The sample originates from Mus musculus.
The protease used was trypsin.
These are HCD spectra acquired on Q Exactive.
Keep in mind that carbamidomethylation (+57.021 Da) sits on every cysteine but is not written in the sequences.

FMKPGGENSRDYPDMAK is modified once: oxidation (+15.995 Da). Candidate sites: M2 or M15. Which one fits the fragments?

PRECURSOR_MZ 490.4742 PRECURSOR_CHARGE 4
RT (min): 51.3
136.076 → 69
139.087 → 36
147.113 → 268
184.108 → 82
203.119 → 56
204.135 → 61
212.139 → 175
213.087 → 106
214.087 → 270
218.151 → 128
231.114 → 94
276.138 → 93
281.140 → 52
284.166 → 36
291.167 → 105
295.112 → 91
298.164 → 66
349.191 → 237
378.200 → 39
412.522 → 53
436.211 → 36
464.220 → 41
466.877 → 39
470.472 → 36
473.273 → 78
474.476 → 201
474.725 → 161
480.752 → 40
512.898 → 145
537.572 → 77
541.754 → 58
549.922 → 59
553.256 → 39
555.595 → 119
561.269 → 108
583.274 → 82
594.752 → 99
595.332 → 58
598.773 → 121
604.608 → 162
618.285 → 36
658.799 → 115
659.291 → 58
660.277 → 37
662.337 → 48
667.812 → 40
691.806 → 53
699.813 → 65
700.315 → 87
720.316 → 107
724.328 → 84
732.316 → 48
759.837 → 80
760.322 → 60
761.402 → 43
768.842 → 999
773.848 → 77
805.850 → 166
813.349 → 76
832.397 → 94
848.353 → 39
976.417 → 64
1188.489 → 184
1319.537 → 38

The fragment evidence, y3 at 349.191, y14²⁺ at 768.842 and b14²⁺ at 805.850, agrees with M2 but not with M15. FM[Oxidation]KPGGENSRDYPDMAK, modified at M2.

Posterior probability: 0.99
Interpreted peaks: 147.113 = y1 | 218.151 = y2 | 349.191 = y3 | 464.220 = y4 | 561.269 = y5 | 281.140 = y5²⁺ | 724.328 = y6 | 541.754 = y9²⁺ | 598.773 = y10²⁺ | 691.806 = y12²⁺ | 720.316 = y13²⁺ | 768.842 = y14²⁺ | 512.898 = y14³⁺ | 555.595 = y15³⁺ | 604.608 = y16³⁺ | 295.112 = b2 | 618.285 = b11²⁺ | 412.522 = b11³⁺ | 699.813 = b12²⁺ | 466.877 = b12³⁺ | 805.850 = b14²⁺ | 537.572 = b14³⁺ | 759.837 = y14-H2O²⁺ | 760.322 = y14-NH3²⁺ | 231.114 = b2-CH4SO | 474.476 = p-CH4SO⁴⁺ | 213.087 = PD internal | 276.138 = M[Oxidation]K internal | 136.076 = immonium Y | 474.725 = p-CH4SO⁴⁺+i | 700.315 = b12²⁺+i